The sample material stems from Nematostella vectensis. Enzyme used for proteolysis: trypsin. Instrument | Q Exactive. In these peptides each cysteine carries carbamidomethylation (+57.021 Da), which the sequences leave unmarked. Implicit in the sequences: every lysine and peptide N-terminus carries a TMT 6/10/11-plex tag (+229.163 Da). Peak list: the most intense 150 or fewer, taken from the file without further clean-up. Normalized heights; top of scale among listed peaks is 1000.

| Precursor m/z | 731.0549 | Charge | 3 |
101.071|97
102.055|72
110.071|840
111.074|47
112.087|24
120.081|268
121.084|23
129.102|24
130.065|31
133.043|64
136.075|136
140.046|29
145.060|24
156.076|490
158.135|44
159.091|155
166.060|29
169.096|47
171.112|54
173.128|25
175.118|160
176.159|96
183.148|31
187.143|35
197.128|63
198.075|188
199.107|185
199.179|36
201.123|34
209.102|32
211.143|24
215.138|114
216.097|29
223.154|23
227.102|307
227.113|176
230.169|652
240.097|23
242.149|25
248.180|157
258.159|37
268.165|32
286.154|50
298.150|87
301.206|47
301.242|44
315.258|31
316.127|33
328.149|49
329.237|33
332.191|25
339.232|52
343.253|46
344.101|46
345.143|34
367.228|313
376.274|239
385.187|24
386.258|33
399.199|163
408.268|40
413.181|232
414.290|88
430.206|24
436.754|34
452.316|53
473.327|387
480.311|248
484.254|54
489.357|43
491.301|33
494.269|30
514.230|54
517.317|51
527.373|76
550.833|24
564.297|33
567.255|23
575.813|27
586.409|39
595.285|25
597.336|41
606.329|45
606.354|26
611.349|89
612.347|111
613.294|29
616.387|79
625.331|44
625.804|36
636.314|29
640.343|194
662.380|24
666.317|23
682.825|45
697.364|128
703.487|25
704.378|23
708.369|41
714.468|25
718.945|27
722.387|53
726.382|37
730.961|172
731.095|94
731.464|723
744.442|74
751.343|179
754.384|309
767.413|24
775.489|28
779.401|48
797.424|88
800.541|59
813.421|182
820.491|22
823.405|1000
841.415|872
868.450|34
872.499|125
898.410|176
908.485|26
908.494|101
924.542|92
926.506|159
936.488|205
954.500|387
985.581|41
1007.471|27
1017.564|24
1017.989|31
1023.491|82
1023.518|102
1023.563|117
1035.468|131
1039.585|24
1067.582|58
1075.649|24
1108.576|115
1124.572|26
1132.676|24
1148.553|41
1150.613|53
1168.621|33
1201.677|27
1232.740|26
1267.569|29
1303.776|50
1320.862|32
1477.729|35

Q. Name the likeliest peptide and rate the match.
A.
1. HICGGSLITPEWVLTAAH, 0.99

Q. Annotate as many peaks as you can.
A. [(102.06, "immonium E"), (110.07, "immonium H"), (111.07, "immonium H iso1"), (133.04, "immonium C(cam)"), (145.06, "int(GS)"), (156.08, "y1"), (159.09, "immonium W"), (171.11, "int(TP-CO)"), (173.13, "int(SL-CO)"), (187.14, "int(IT-CO)"), (197.13, "int(IT-H2O)"), (199.11, "int(TP)"), (201.12, "int(SL)"), (209.10, "y2-H2O"), (215.14, "int(IT)"), (227.10, "int(PE)"), (227.11, "y2"), (230.17, "cleaved tag"), (258.16, "int(WV-CO)"), (286.15, "int(WV)"), (298.15, "y3"), (316.13, "int(EW)"), (328.15, "int(TPE)"), (339.23, "a1"), (367.23, "b1"), (399.20, "y4"), (413.18, "int(PEW)"), (452.32, "a2"), (480.31, "b2"), (494.27, "y5-H2O"), (514.23, "int(TPEW)"), (575.81, "b9-H2O++"), (611.35, "y6"), (612.35, "a3"), (625.33, "int(PEWVL)"), (640.34, "b3"), (697.36, "b4"), (726.38, "int(PEWVLT)"), (754.38, "b5"), (797.42, "y7"), (813.42, "a6"), (823.41, "b6-H2O"), (841.42, "b6"), (926.51, "a7"), (936.49, "b7-H2O"), (954.50, "b7"), (1023.52, "y9"), (1039.59, "a8"), (1067.58, "b8"), (1124.57, "y10"), (1150.61, "b9-H2O"), (1168.62, "b9")]

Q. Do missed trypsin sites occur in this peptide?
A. No missed sites.

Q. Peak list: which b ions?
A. b1, b2, b3, b4, b5, b6, b7, b8 and b9.

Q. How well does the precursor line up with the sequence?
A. The calculated value is m/z 731.0559, and the resulting error is -1.4 ppm.

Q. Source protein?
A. Peptidase S1 domain-containing protein (NEMVEDRAFT_v1g2158, A7SZF8), residues 34 to 51 (not unique: other genes encoding it, 1).